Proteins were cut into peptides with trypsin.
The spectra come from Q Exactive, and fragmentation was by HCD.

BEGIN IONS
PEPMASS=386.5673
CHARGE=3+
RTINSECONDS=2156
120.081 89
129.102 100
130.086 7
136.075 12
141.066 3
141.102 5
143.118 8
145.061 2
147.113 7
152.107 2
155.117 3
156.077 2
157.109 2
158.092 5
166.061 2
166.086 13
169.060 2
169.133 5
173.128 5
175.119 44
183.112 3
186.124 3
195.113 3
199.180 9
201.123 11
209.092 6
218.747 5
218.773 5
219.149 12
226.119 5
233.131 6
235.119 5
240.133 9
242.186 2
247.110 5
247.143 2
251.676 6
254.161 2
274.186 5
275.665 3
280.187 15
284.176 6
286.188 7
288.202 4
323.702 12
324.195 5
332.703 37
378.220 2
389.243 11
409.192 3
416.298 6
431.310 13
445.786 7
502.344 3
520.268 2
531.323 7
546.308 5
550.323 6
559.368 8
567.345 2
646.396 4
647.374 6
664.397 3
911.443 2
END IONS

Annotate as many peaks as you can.
y1	175.12
y2	274.19
y4	567.35
y4(2+)	284.18
y5	664.40
y5(2+)	332.70
y6(2+)	389.24
y7(2+)	445.79
b2	169.06
y1-H2O	157.11
y1-NH3	158.09
y4-NH3	550.32
y4-NH3(2+)	275.67
y5-NH3	647.37
a2	141.07
a3	240.13

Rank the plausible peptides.
1) [Gln->pyro-Glu]-QGVLLPHRVR (prob. 0.99)

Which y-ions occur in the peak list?
y1, y2, y4, y5, y6 and y7.

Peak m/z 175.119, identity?
The m/z 175.119 peak is y1, meaning the last residue (R), charge 1+.

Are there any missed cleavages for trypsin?
1, namely after R8.

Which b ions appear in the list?
b2.